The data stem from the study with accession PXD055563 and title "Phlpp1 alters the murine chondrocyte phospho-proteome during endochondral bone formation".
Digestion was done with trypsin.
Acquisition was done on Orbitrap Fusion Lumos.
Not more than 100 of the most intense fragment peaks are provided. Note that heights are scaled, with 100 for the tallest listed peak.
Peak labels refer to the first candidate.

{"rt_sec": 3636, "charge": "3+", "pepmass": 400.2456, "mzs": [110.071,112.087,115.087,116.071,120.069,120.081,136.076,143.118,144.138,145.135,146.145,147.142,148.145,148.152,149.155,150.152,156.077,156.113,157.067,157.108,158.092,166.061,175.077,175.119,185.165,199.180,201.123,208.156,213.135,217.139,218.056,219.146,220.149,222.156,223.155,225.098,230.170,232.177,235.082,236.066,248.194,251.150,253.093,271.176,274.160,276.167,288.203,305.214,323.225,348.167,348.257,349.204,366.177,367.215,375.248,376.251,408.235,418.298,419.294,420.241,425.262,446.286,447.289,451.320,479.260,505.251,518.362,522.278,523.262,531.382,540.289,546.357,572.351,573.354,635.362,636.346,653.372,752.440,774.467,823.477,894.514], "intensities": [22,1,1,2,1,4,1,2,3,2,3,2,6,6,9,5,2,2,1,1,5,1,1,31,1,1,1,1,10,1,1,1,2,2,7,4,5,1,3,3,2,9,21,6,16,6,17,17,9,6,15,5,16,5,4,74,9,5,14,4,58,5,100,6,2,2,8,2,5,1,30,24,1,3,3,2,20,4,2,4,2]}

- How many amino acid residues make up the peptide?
  The peptide has 8 residues.

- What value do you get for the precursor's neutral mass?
  Applying (m/z − 1.00728) × 3 yields 1197.715 Da.

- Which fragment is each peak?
  447.289 -> b(2), 376.251 -> b(1), 425.262 -> y(3), 175.119 -> y(1), 540.289 -> y(4), 546.357 -> b(3), 110.071 -> H immonium, 253.093 -> internal DH, 653.372 -> y(5), 288.203 -> y(2), 305.214 -> whole tag, 366.177 -> internal LDH, 348.257 -> a(1), 419.294 -> a(2), 213.135 -> y(3)++, 251.150 -> internal HL, 408.235 -> y(3)-NH3, 518.362 -> a(3), 223.155 -> internal HL-CO, 271.176 -> y(2)-NH3, 523.262 -> y(4)-NH3, 158.092 -> y(1)-NH3, 823.477 -> y(7), 225.098 -> internal DH-CO, 752.440 -> y(6), 635.362 -> y(5)-H2O, 522.278 -> y(4)-H2O, 636.346 -> y(5)-NH3, 479.260 -> internal LDHL, 774.467 -> b(5), 112.087 -> R-NH3 immonium, 157.108 -> y(1)-H2O

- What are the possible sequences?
    (+304.21)-AAVLDHLR, probability 0.99

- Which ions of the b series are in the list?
  b1, b2, b3 and b5.

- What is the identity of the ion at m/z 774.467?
  m/z 774.467: b(5), the first 5 residues (AAVLD), charge 1+.

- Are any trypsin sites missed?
  No missed cleavages.